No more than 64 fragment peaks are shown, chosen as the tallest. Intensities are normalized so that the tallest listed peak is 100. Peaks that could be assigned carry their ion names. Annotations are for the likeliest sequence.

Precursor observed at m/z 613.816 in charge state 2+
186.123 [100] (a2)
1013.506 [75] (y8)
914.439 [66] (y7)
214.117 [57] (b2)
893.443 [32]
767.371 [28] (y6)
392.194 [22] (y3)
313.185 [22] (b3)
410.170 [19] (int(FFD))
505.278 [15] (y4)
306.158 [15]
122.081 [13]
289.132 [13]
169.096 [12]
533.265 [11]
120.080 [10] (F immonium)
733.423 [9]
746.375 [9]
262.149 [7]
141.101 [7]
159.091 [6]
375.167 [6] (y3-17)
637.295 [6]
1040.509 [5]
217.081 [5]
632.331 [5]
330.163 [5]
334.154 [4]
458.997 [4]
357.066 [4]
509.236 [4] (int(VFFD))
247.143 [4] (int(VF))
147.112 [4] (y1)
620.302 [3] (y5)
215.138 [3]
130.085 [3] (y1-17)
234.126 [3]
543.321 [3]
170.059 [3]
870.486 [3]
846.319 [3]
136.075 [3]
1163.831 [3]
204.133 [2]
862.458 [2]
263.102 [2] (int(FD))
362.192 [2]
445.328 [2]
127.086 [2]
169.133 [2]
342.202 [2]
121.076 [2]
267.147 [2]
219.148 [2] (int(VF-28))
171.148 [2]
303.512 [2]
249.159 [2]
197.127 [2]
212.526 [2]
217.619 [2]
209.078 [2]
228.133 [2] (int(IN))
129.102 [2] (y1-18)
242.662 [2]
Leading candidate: NVVFFDINMK
P(correct): 99%
Elemental formula: C57H87N13O15S
Calculated mass: 1225.6165 Da
Bonds covered: 7 of 9
Order not shown by the fragments: N1-V2, N8-M9

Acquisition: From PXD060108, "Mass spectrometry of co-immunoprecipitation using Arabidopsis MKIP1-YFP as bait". Derived from Arabidopsis thaliana. The sample: strain: Col-0; extract: anti-YFP co-immunoprecipitate. The proteins were cleaved with trypsin. Instrument | Q Exactive. Note that fragments of known charge are reported as if singly charged.